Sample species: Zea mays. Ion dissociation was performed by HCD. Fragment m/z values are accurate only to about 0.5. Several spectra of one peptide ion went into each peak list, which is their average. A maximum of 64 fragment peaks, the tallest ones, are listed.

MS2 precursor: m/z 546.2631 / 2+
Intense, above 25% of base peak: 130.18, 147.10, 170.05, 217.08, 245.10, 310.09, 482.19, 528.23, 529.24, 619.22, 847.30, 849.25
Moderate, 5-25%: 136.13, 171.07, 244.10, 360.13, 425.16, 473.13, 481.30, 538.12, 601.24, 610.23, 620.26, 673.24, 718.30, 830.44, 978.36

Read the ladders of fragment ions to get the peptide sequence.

At charge 2+, a precursor m/z of 546.2631 gives a neutral mass of 1090.512 Da.

Here is the y series, read from the C-terminus and starting from water plus a proton (19.018):
y1 147.10: +128.08 = K/Q
y2 310.09: +162.99 = Y
y3 425.16: +115.07 = D
y4 482.19: +57.03 = G
y5 619.22: +137.03 = H
y6 718.30: +99.08 = V
y7 847.30: +129.00 = E
y8 978.36: +131.06 = M
From the final y ion to the whole peptide (MH+): 113.16 = L/I

b ladder from the N-terminus, baseline proton = 1.007:
b2 245.10: +244.09 = a gap that could be D + E, or F + P, or L/I + M, or M(+15.99) + P
b4 473.13: +228.03 = a gap that could be D + L/I, or E + V, or M + P, or N + N
b5 610.23: +137.10 = H

The match is LMEVHGDYK (calculated mass 1090.512 Da). The ladders do not distinguish L from I or K from Q.

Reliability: 0.99
Peak identities: y(1) at 147.10; y(2) at 310.09; a(2) at 217.08; y(5) at 619.22; y(7) at 847.30; y(4) at 482.19; b(2) at 245.10; y(8) at 978.36; y(6) at 718.30; y(5) 13C at 620.26; prec-17^2 at 538.12; imm Y at 136.13; b(5) at 610.23; b(4) at 473.13; y(3) at 425.16; y(6)^2 at 360.13; y(5)-18 at 601.24